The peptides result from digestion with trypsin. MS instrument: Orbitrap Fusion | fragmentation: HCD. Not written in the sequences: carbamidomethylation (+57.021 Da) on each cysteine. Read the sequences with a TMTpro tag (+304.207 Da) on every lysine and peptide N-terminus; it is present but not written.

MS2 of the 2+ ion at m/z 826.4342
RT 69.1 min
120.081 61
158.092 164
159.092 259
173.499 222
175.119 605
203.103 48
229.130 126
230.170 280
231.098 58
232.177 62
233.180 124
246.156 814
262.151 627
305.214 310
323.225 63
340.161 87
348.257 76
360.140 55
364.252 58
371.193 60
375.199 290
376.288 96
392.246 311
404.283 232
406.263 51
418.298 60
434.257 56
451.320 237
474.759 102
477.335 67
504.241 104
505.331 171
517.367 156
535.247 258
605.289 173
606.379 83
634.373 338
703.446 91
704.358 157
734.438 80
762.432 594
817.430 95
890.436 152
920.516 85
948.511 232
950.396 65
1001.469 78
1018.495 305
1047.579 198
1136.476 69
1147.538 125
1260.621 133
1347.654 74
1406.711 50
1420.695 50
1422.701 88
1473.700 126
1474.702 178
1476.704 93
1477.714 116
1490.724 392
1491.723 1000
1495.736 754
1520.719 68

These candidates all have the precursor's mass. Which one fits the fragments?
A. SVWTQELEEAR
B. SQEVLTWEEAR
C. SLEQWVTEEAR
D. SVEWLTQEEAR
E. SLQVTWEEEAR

It is C, SLEQWVTEEAR.

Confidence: 0.99
Annotation: {"y2+": 246.156, "y1+": 175.119, "b4+": 762.432, "b3+": 634.373, "b1+": 392.246, "whole tag": 305.214, "y8+": 1018.495, "y3+": 375.199, "imm. W": 159.092, "b5+": 948.511, "b6+": 1047.579, "y5+": 605.289, "b2+": 505.331, "y1-NH3+": 158.092, "y6+": 704.358, "y7+": 890.436, "y10+": 1260.621, "y2-NH3+": 229.130, "y9+": 1147.538, "y4+": 504.241, "prec-H2O++": 817.430, "a5+": 920.516, "a3+": 606.379, "a4+": 734.438, "y8-NH3+": 1001.469, "a2+": 477.335, "int. LEQ": 371.193, "int. TE": 231.098, "a1+": 364.252, "int. TEE": 360.140, "b9+": 1406.711, "int. TE-CO": 203.103}